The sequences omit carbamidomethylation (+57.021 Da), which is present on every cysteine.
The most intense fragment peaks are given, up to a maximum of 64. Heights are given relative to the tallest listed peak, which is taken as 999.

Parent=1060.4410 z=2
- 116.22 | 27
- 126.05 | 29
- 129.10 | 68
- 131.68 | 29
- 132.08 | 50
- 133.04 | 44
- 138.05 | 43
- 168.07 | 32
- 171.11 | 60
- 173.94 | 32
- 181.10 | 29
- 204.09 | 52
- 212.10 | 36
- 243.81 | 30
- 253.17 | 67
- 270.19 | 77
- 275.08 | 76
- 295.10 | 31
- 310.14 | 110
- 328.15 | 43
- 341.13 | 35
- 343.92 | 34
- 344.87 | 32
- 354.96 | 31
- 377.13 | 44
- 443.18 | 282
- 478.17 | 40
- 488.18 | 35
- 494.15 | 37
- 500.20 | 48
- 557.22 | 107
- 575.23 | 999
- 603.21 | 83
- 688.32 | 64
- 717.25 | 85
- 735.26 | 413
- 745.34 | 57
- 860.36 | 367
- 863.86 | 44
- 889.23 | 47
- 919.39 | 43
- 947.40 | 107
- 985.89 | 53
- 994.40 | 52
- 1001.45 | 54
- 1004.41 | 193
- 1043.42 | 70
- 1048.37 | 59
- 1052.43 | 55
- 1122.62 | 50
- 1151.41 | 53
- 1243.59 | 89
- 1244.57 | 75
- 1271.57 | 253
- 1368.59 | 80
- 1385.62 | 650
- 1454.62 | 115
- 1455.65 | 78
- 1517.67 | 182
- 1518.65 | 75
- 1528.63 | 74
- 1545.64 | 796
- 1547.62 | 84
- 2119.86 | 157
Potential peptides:
  IRSGCNGDSGGPLNCPTEDGG 99%
Modifications: only the fixed ones
Theoretical neutral mass: 2118.8695 Da
Share of listed intensity explained: 76%
Cleavages seen: 12 of 20
Measured neutral mass: 2118.867 Da
Residues the ladder does not order: I1-R2, S3-N6, G11-L13, E18-D19
Peaks accounted for:
  133.04 imm C(cam)
  212.10 int(GGP)
  253.17 b2-NH3
  270.19 b2
  275.08 int(CN)
  310.14 int(PTE-H2O)
  328.15 int(PTE)
  377.13 y4
  443.18 int(PTED)
  478.17 y5
  488.18 int(CPTE)
  500.20 int(PTEDG)
  557.22 y6-H2O
  575.23 y6
  688.32 b6
  717.25 y7-H2O
  735.26 y7
  745.34 b7
  860.36 b8
  863.86 b17-NH3^2
  947.40 b9
  985.89 b19-NH3^2
  994.40 b19^2
  1004.41 b10
  1043.42 b11-H2O
  1243.59 a13
  1271.57 b13
  1368.59 b14-NH3
  1385.62 b14
  1528.63 b15-NH3
  1545.64 b15
  2119.86 precursor

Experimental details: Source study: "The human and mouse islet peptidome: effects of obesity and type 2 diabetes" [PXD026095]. Organisms in this study: Homo sapiens and Mus musculus. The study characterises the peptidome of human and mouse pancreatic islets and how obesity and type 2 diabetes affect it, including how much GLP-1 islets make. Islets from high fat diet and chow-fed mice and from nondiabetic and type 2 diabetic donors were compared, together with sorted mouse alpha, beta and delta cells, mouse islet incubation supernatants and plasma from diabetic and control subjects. Keep in mind that nobody digested this sample with a protease before measuring it. Instrument used: Q Exactive.